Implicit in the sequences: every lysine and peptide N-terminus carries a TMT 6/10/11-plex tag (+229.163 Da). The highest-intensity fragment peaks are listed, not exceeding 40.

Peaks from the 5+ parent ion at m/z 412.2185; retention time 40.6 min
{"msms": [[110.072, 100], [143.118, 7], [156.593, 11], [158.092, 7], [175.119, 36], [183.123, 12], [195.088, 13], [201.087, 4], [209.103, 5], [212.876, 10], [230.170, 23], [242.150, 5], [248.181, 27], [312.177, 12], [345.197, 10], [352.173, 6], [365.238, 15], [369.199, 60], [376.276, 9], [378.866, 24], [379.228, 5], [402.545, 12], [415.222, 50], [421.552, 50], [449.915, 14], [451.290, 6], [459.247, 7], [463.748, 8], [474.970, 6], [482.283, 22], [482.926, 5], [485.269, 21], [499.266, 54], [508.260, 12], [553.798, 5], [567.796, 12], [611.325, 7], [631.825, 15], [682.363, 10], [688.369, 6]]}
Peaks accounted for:
| m/z | ion |
|---|---|
| 175.119 | y1 |
| 312.177 | y2 |
| 156.593 | y2(2+) |
| 369.199 | y3 |
| 482.283 | y4 |
| 611.325 | y5 |
| 682.363 | y6 |
| 345.197 | b1 |
| 415.222 | b6(2+) |
| 463.748 | b7(2+) |
| 499.266 | b8(2+) |
| 567.796 | b9(2+) |
| 378.866 | b9(3+) |
| 402.545 | b10(3+) |
| 631.825 | b11(2+) |
| 421.552 | b11(3+) |
| 688.369 | b12(2+) |
| 459.247 | b12(3+) |
| 482.926 | b13(3+) |
| 158.092 | y1-17 |
| 352.173 | y3-17 |
| 195.088 | internal-GH |
| 201.087 | internal-AE |
| 209.103 | internal-AH |
| 242.150 | internal-AGL |
| 110.072 | imm. H |
| 230.170 | whole tag |
Peptide call: DVGRGDPAHAGLAELGHR
Est. probability: 0.99
Mods: only the fixed ones
Precursor error: -9.9 ppm
Matched intensity: 79%
Protein match: PBX homeobox interacting protein 1 (PBXIP1, A0A9L0RTJ4)
Order not fixed by the main ion series: V2-D6

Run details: Source species: Equus caballus. Conditions of this sample: strain: Warmblood; material: gluteus medius muscle; mixed groups: myofibrillar myopathy and control horses in one TMT10 set; extract: RIPA buffer protein extract, tryptic peptides. Proteolytic enzyme: trypsin. Data were collected on Q Exactive HF.